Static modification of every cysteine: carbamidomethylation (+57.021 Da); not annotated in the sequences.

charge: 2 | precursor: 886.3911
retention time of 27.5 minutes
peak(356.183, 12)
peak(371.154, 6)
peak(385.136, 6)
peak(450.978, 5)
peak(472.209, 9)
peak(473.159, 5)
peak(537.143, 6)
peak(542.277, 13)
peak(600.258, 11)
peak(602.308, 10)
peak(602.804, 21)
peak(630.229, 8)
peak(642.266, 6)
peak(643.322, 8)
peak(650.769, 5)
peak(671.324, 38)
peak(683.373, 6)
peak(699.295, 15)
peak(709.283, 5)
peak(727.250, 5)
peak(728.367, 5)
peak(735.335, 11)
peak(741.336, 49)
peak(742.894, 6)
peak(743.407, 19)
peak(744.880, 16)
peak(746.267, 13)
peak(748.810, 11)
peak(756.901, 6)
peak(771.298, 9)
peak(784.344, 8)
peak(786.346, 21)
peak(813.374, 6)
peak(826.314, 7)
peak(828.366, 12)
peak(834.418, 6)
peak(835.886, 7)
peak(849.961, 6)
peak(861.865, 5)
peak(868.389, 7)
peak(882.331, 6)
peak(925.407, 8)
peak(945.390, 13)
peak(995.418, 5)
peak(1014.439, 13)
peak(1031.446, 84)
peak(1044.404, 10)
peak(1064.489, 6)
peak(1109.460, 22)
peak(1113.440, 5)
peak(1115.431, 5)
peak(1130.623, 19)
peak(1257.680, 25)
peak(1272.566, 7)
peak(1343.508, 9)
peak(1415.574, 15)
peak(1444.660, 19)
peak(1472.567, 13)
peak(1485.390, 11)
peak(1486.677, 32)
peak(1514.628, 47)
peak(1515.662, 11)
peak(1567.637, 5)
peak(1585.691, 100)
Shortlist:
#1 LIEDAEDTGSPDGDVAPA | 90%
Mods: none; Formula: C73H114N18O33; Precursor mass error: -6.7 ppm; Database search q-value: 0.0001; Protein: Large ribosomal subunit protein mL46 (PDIGIT_LOCUS7536, A0A9W4XR53); Protein positions: 159-176; Taxon: Periconia digitata; Cleavage: one end was not made by the enzyme; Order not shown by the fragments: L1-A5, T8-G9, P11-D14, P17-A18
Annotated peaks: y8 at 741.336, y9 at 828.366, b5 at 542.277, b6 at 671.324, b7 at 786.346, b10 at 1031.446, b14 at 1415.574, b15 at 1514.628, b16 at 1585.691, a6 at 643.322

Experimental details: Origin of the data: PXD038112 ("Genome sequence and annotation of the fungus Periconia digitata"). The sample was prepared from Periconia digitata. Proteomic data were generated to support genome annotation of the fungus Periconia digitata, grown in several liquid media. Mycelium proteins were extracted sequentially with different buffers and analysed by LC-MS/MS. Sample conditions: strain: Y3 (CNCM I-4278); material: mycelium. The digestion used trypsin. Acquisition was done on timsTOF Pro.